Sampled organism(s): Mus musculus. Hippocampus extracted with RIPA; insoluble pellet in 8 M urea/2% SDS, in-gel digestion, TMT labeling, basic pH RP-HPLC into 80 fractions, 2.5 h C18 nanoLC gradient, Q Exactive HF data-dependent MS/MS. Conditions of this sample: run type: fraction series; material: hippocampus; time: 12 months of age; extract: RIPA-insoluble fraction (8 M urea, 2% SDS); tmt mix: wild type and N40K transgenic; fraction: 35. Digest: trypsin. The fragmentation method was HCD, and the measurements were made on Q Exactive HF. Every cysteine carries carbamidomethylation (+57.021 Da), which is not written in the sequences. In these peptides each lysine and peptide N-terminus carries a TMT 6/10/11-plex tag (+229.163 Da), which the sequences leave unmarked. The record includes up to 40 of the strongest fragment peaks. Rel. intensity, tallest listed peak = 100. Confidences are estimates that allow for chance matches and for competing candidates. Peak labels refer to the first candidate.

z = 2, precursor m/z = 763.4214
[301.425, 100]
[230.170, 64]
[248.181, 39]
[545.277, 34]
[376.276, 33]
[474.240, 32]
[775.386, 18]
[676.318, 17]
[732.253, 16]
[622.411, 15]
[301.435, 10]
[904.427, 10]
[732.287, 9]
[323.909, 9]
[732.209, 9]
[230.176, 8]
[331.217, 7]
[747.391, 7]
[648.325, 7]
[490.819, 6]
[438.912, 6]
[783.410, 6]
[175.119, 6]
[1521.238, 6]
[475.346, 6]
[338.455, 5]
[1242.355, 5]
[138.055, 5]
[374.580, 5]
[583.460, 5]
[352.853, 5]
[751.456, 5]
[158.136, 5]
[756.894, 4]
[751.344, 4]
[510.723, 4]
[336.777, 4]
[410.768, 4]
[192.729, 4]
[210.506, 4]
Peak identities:
230.170  tag ion
331.217  a1
376.276  y1
474.240  b2
475.346  y2
545.277  b3
622.411  y3
648.325  a4
676.318  b4
747.391  a5
751.456  y4
775.386  b5
904.427  b6
First choice: EDAMVEFVK
How sure: 99%
Chemical formula: C63[13C]8H114N12[15N]2O20S
Precursor error: +1.2 ppm
Protein match: Golgi resident protein GCP60 (Acbd3, Q8BMP6)
Position in protein: 152-160
Protein's organism: Mus musculus
Measured neutral mass: 1524.828 Da
Order taken from the database: E1-D2